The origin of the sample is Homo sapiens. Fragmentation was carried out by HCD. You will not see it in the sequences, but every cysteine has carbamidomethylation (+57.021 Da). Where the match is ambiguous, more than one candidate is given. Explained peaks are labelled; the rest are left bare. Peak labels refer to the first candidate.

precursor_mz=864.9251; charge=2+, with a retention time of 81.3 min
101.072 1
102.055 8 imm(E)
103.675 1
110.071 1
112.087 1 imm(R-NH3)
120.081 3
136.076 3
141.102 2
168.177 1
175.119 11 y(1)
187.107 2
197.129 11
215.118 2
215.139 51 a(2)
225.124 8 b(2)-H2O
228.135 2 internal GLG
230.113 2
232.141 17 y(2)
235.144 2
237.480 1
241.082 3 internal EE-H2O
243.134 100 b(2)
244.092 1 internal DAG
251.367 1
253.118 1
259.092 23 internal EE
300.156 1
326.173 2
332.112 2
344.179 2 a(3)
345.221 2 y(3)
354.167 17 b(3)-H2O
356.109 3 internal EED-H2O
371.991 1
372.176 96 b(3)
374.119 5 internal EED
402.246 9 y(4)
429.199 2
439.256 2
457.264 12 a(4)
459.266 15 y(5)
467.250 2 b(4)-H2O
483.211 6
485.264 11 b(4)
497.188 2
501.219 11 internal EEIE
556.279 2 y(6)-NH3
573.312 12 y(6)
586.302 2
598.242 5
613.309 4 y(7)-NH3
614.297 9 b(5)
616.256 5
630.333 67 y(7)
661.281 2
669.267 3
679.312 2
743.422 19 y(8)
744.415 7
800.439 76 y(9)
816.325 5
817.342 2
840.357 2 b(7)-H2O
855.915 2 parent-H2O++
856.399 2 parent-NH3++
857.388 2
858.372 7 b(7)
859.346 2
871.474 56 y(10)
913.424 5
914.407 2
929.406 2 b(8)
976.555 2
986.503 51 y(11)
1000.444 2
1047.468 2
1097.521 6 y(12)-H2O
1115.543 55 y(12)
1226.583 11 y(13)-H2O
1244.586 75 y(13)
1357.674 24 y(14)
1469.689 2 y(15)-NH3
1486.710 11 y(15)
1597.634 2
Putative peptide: LEEIEEDAGLGNGGLGR
Assignment confidence: 99%
PTMs: none; Monoisotopic mass: 1727.8326 Da; Error: +1.8 ppm; Intensity explained: 89%; Backbone bonds with an ion: 15 of 16; Precursor neutral mass: 1727.836 Da; Residues whose order the peaks leave open: L1-E2